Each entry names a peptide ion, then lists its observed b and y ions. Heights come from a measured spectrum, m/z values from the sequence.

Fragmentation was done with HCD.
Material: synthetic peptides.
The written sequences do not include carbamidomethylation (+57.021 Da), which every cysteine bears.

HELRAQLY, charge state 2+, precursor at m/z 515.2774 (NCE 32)
[182.081:19] (y1),
[267.109:37] (b2),
[268.651:3] (b4++),
[295.165:8] (y2),
[304.169:3] (b5++),
[368.198:76] (b6++),
[380.193:2] (b3),
[424.741:32] (b7++),
[494.261:1] (y4),
[536.294:5] (b4),
[607.331:7] (b5),
[650.362:10] (y5),
[735.390:34] (b6),
[763.446:81] (y6),
[848.474:9] (b7),
[892.489:100] (y7)

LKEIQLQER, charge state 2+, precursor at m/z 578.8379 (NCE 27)
[175.119:5] (y1),
[242.186:31] (b2),
[304.162:3] (y2),
[371.229:20] (b3),
[432.220:8] (y3),
[484.313:6] (b4),
[491.782:2] (b8++),
[522.296:54] (y8++),
[545.304:15] (y4),
[612.372:3] (b5),
[673.363:32] (y5),
[725.456:3] (b6),
[786.447:38] (y6),
[853.514:2] (b7),
[915.489:100] (y7),
[982.557:2] (b8),
[1043.584:2] (y8)

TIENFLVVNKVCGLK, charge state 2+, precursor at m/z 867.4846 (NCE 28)
[147.113:26] (y1),
[215.139:36] (b2),
[317.218:16] (y3),
[344.182:10] (b3),
[458.225:15] (b4),
[477.249:31] (y4),
[576.317:20] (y5),
[605.293:35] (b5),
[638.876:7] (y11++),
[695.897:29] (y12++),
[704.412:8] (y6),
[718.377:20] (b6),
[760.419:69] (y13++),
[816.961:8] (y14++),
[818.455:48] (y7),
[917.524:80] (y8),
[1016.592:100] (y9),
[1129.676:62] (y10),
[1257.720:10] (b11),
[1276.745:22] (y11),
[1390.787:13] (y12),
[1417.751:7] (b12),
[1519.830:14] (y13)

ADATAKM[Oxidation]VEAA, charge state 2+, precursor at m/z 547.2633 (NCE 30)
[161.092:100] (y2),
[187.071:56] (b2),
[258.108:28] (b3),
[353.165:9] (b7++),
[359.156:14] (b4),
[389.203:8] (y4),
[430.193:12] (b5),
[467.221:25] (b9++),
[664.333:15] (y6),
[705.324:25] (b7),
[735.371:19] (y7),
[804.392:49] (b8),
[836.418:10] (y8),
[907.455:13] (y9),
[933.435:51] (b9)

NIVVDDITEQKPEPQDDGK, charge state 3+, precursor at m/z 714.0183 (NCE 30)
[147.113:3] (y1),
[204.134:12] (y2),
[228.134:46] (b2),
[319.161:8] (y3),
[327.203:19] (b3),
[434.188:4] (y4),
[443.201:4] (y8++),
[507.249:1] (y9++),
[659.299:24] (y6),
[686.323:9] (y12++),
[742.865:10] (y13++),
[800.378:12] (y14++),
[857.892:35] (y15++),
[885.395:33] (y8),
[907.426:58] (y16++),
[956.960:100] (y17++),
[1013.490:12] (y9),
[1141.548:4] (y10),
[1270.591:3] (y11),
[1371.639:7] (y12)